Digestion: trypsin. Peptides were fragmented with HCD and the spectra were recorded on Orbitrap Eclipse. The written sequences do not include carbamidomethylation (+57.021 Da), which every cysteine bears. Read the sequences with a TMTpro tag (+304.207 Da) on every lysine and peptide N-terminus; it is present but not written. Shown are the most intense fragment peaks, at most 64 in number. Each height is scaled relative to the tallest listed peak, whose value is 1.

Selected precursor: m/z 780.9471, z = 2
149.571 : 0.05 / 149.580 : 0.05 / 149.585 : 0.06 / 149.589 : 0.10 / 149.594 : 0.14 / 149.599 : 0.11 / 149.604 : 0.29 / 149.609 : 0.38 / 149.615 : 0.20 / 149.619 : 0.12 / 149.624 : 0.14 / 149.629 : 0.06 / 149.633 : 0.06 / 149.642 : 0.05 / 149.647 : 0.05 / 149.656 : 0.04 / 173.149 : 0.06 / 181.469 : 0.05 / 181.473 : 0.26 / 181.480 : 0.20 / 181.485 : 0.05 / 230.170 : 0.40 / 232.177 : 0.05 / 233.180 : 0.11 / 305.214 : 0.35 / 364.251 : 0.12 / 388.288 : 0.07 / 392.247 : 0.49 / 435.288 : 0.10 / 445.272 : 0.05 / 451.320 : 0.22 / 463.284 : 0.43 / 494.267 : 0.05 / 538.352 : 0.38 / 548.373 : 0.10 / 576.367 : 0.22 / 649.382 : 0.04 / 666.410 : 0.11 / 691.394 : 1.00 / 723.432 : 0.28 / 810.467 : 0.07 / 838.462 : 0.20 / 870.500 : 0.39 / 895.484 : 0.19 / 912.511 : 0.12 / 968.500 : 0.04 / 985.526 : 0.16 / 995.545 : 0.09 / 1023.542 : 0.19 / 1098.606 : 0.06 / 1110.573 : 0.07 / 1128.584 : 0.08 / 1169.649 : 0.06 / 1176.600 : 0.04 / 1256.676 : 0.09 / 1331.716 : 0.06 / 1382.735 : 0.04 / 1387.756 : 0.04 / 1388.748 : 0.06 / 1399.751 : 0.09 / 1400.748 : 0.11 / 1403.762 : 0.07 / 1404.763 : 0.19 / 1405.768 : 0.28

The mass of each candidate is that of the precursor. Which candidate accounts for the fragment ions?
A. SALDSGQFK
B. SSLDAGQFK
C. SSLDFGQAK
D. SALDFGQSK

D
The counts of b and y ions that match are 10 for A, 4 for B, 4 for C and 16 for D.

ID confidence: very strong, 99%
Peaks accounted for: tag ion at 305.214, a1 at 364.251, b1 at 392.247, a2 at 435.288, b2-H2O at 445.272, y1 at 451.320, b2 at 463.284, y2 at 538.352, a3 at 548.373, b3 at 576.367, y3-NH3 at 649.382, y3 at 666.410, b4 at 691.394, y4 at 723.432, a5 at 810.467, b5 at 838.462, y5 at 870.500, b6 at 895.484, y6-NH3 at 968.500, y6 at 985.526, a7 at 995.545, b7 at 1023.542, y7 at 1098.606, b8 at 1110.573, y8 at 1169.649